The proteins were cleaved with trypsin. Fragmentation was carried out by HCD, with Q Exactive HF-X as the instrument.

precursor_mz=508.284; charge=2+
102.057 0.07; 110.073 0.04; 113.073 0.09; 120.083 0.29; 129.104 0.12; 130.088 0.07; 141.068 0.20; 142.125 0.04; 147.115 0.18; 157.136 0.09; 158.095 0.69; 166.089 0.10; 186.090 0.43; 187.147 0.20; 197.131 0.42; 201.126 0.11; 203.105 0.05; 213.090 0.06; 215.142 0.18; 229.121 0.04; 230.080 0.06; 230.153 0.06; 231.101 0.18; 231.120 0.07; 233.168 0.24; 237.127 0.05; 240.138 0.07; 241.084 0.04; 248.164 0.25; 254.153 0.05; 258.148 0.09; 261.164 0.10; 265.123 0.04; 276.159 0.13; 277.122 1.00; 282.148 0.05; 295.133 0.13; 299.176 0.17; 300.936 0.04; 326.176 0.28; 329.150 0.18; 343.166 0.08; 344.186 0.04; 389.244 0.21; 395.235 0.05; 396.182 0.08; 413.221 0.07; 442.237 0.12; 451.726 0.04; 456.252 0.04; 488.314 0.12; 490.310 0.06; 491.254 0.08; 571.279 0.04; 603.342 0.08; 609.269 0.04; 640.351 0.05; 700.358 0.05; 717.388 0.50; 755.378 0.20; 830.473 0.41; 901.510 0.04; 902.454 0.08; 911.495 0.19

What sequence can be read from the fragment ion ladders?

The precursor appears at m/z 508.284 with charge 2+; its neutral mass is 1014.553 Da.

Beginning at water plus a proton (19.018), read the y ions from the C-terminus:
y1 147.115: +128.097 = K
y2 276.159: +129.044 = E
y3 389.244: +113.085 = L/I
y4 488.314: +99.070 = V
y5 603.342: +115.028 = D
y6 717.388: +114.046 = N
y7 830.473: +113.085 = L/I
y8 901.510: +71.037 = A
Step from the last y ion to MH+: 114.05 = N

b ions read from the N-terminal end; the starting point is a proton (1.007):
b2 186.090: +185.083 = maybe A + N, or G + Q; order not shown
b3 299.176: +113.086 = L/I
b4 413.221: +114.045 = N

The peptide assignment is NAINDVLEK, for which the calculated mass is 1014.535 Da. The steps do not tell L from I, so the letters chosen there are not shown by the ladders.

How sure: 0.99
Interpreted peaks: 102.057 = immonium E; 129.104 = y1-H2O; 130.088 = y1-NH3; 147.115 = y1; 158.095 = a2; 186.090 = b2; 258.148 = y2-H2O; 276.159 = y2; 282.148 = b3-NH3; 299.176 = b3; 329.150 = int(NDV); 343.166 = int(IND); 389.244 = y3; 413.221 = b4; 442.237 = int(INDV); 488.314 = y4; 603.342 = y5; 700.358 = y6-NH3; 717.388 = y6; 830.473 = y7; 901.510 = y8